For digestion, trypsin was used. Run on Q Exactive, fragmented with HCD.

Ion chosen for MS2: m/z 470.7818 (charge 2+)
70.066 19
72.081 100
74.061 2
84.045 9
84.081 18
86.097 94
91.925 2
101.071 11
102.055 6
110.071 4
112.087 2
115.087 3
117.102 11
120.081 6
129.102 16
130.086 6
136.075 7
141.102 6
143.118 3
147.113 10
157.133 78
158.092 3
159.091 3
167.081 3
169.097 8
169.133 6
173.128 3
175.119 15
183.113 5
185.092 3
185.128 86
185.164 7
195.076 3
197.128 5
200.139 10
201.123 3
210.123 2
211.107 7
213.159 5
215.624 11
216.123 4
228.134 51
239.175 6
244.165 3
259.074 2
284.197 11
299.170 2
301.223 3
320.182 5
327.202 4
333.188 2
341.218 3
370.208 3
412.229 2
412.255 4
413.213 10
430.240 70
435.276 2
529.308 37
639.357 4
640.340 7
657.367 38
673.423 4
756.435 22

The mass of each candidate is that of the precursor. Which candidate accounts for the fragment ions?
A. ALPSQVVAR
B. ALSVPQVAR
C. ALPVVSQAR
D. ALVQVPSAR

ALVQVPSAR (D).

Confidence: secure, 99%
Peak annotations: 70.066 imm. P | 72.081 imm. V | 84.045 imm. Q-NH3 | 86.097 imm. L/I | 101.071 imm. Q | 112.087 imm. R-NH3 | 157.133 a2 | 158.092 y1-NH3 | 167.081 PS-H2O internal | 169.133 VP-CO internal | 175.119 y1 | 185.092 PS internal | 185.128 b2 | 185.164 LV-CO internal | 197.128 VP internal | 200.139 VQ-CO internal | 213.159 LV internal | 215.624 y4^2 | 216.123 y4^2 13C | 228.134 VQ internal | 284.197 b3 | 320.182 y6-H2O^2 | 327.202 VQV internal | 333.188 y3 | 341.218 LVQ internal | 370.208 y7-NH3^2 | 412.229 y4-H2O | 412.255 b4 | 413.213 y4-NH3 | 430.240 y4 | 529.308 y5 | 639.357 y6-H2O | 640.340 y6-NH3 | 657.367 y6 | 756.435 y7